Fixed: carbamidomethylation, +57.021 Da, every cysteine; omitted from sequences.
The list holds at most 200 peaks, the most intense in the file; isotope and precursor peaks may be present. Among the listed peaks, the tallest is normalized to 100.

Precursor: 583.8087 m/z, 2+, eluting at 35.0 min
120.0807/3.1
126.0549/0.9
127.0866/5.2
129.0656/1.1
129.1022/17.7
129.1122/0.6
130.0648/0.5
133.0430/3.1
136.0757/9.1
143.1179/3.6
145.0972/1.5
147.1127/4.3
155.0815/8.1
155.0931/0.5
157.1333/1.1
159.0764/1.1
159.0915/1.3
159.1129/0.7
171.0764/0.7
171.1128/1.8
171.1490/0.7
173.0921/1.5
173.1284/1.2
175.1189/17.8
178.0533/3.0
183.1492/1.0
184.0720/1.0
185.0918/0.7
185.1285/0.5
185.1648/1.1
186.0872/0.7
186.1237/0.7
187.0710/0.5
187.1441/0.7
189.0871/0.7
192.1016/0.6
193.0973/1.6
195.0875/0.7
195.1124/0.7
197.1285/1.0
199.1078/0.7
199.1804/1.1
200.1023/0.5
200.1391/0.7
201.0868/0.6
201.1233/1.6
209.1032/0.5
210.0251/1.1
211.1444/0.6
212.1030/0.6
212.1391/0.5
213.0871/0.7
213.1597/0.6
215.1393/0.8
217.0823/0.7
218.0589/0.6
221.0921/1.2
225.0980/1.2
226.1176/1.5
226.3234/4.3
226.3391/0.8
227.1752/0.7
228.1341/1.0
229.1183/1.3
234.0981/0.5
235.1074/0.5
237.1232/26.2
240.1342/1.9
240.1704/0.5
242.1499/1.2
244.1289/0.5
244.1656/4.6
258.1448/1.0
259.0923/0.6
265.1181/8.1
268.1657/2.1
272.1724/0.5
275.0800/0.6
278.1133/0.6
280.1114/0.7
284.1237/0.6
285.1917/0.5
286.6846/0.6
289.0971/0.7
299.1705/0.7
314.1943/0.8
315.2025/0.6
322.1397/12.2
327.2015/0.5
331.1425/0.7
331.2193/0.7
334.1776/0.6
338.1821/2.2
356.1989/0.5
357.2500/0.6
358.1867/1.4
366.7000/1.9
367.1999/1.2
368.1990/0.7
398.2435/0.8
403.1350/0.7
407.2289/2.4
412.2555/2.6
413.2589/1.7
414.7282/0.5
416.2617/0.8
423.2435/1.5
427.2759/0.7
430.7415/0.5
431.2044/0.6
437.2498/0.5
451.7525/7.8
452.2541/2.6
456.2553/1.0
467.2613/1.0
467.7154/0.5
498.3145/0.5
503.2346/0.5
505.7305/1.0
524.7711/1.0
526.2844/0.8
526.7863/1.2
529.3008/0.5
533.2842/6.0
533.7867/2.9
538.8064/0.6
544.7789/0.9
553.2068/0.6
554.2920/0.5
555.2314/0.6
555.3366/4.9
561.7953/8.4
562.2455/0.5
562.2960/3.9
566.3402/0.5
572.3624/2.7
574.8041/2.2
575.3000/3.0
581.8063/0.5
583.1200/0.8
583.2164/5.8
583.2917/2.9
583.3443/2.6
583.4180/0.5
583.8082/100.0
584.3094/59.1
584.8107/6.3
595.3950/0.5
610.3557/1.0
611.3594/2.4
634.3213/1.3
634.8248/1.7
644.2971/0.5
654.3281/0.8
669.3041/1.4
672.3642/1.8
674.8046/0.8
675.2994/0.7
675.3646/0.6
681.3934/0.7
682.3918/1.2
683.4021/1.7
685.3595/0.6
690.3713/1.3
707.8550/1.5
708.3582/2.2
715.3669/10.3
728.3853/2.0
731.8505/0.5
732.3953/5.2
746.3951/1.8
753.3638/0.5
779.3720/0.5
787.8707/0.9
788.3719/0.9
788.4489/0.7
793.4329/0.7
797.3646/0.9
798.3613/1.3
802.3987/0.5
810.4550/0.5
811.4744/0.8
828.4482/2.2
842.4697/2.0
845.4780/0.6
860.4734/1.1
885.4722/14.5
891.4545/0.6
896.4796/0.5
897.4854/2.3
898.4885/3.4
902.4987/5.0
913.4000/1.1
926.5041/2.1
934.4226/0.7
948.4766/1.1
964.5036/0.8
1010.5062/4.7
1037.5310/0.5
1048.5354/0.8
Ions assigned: [(175.1189, "y_1"), (331.2193, "y_2"), (572.3624, "y_5"), (286.6846, "y_5²⁺"), (732.3953, "y_6"), (366.7000, "y_6²⁺"), (845.4780, "y_7"), (423.2435, "y_7²⁺"), (902.4987, "y_8"), (451.7525, "y_8²⁺"), (533.2842, "y_9²⁺"), (265.1181, "b_2"), (322.1397, "b_3"), (314.1943, "y_2-NH3"), (427.2759, "y_3-NH3"), (498.3145, "y_4-NH3"), (555.3366, "y_5-NH3"), (715.3669, "y_6-NH3"), (358.1867, "y_6-NH3²⁺"), (828.4482, "y_7-NH3"), (414.7282, "y_7-NH3²⁺"), (885.4722, "y_8-NH3"), (1048.5354, "y_9-NH3"), (524.7711, "y_9-NH3²⁺"), (237.1232, "a_2"), (574.8041, "parent-H2O²⁺"), (575.3000, "parent-NH3²⁺"), (583.8082, "parent²⁺"), (129.0656, "internal-GA"), (143.1179, "internal-GI-CO"), (157.1333, "internal-AI-CO"), (171.1128, "internal-GI"), (185.1285, "internal-AI"), (193.0973, "internal-YG-CO"), (218.0589, "internal-CG"), (221.0921, "internal-YG"), (242.1499, "internal-GAI"), (289.0971, "internal-CGA"), (331.1425, "internal-GIC"), (334.1776, "internal-YGI"), (129.1122, "Imm-R"), (133.0430, "Imm-C(cam)"), (136.0757, "Imm-Y"), (367.1999, "y_6²⁺ iso1"), (452.2541, "y_8²⁺ iso1"), (533.7867, "y_9²⁺ iso1"), (584.3094, "parent²⁺ iso1"), (584.8107, "parent²⁺ iso2")]
Matches:
* TYGICGAIRR (prob. 99%)
Modifications: only the fixed ones
Elemental formula: C49H83N17O14S
Calculated monoisotopic mass: 1165.6026 Da
Share of listed intensity explained: 62%
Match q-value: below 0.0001
Order not shown by the fragments: G6-I8
Likely interfering peptide: GPLSQAPTPAPK, charge 2, m/z 582.32; its peaks: y_1 147.1127, b_2 155.0815, y_2 244.1656, b_3 268.1657, y_3 315.2025, y_4 412.2555, b_6 554.2920, y_6 610.3557, y_7 681.3934, y_9 896.4796

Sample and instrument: organism=Rattus norvegicus. Recorded for this sample: strain: Brown Norway; material: visual cortex; treatment: orchiectomy. The proteins were cleaved with trypsin. These spectra were measured on Orbitrap Exploris 480.